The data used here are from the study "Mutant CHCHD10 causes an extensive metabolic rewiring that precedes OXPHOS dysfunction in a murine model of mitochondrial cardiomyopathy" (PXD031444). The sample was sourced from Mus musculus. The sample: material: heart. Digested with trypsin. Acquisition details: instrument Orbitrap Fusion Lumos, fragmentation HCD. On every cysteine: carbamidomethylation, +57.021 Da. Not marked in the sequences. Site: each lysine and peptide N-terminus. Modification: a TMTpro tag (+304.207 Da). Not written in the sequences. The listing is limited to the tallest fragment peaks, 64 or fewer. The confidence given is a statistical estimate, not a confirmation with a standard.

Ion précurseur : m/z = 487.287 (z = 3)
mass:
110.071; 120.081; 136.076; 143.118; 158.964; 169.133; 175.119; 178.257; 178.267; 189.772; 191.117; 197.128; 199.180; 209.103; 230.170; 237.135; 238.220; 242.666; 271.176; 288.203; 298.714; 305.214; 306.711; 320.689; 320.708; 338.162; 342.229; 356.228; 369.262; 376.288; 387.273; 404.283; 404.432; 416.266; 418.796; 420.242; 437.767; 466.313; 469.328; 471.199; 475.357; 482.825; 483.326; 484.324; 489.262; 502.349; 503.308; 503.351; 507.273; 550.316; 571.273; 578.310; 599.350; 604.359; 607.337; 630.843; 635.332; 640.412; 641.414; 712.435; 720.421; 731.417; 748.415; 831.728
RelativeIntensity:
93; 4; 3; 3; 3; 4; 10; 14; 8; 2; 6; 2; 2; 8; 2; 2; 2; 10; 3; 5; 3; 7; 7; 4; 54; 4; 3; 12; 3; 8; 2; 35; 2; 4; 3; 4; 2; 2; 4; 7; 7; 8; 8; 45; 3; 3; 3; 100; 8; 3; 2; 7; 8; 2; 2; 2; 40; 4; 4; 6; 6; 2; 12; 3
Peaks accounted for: 175.119 is y1 +R, 288.203 is y2 +L, 387.273 is y3 +V, 484.324 is y4 +P, 242.666 is y4^2, 599.350 is y5 +D, 712.435 is y6 +L, 420.242 is b1 +D, 507.273 is b2 +S, 578.310 is b3 +A, 635.332 is b4 +G, 748.415 is b5 +L, 271.176 is y2-NH3, 369.262 is y3-H2O, 466.313 is y4-H2O, 489.262 is b2-H2O, 550.316 is a3, 607.337 is a4, 720.421 is a5, 305.214 is intact tag
Top candidate: DSAGLLDPVLR (very strong)
Modifications: only the fixed ones
Intensity explained: 29%
Bonds covered: 10 of 10
Protein: Large ribosomal subunit protein uL4m (Mrpl4, Q9DCU6)
Position in protein: 39-49
Measured neutral mass: 1458.839 Da
Stretches of unproven order: none